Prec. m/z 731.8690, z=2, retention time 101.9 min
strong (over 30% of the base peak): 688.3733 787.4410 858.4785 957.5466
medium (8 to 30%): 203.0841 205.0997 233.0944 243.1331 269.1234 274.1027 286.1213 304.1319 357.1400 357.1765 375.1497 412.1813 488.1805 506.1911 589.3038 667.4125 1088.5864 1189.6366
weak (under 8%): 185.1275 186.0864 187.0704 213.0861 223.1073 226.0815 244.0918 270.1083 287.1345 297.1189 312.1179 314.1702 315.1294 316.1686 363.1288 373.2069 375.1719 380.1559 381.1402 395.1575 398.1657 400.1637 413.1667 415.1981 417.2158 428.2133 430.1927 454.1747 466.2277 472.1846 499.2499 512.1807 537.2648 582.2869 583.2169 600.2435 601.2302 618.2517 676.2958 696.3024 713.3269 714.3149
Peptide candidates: {"SGETMVAVVQNATR": "99%"}
Bonds covered: 7 of 13 | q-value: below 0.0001 | From protein: uroporphyrinogen-III C-methyltransferase (CT2238, Q8KAC5) | Residues the ladder does not order: S1-E3, Q10-R14
Identified fragments: {"186.0864": "internal NA", "187.0704": "internal GE", "205.0997": "internal TM-CO", "233.0944": "internal TM", "269.1234": "internal NAT-H2O", "274.1027": "b(3)", "287.1345": "internal NAT", "357.1400": "b(4)-H2O", "375.1497": "b(4)", "488.1805": "b(5)-H2O", "506.1911": "b(5)", "589.3038": "y(5)", "676.2958": "b(7)", "688.3733": "y(6)", "787.4410": "y(7)", "858.4785": "y(8)", "957.5466": "y(9)", "1088.5864": "y(10)", "1189.6366": "y(11)"}

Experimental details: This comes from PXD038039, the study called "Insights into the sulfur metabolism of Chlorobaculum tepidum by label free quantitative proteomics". Sample from Chlorobaculum tepidum TLS. Proteins were proteolysed with trypsin. Fragmentation mode: HCD.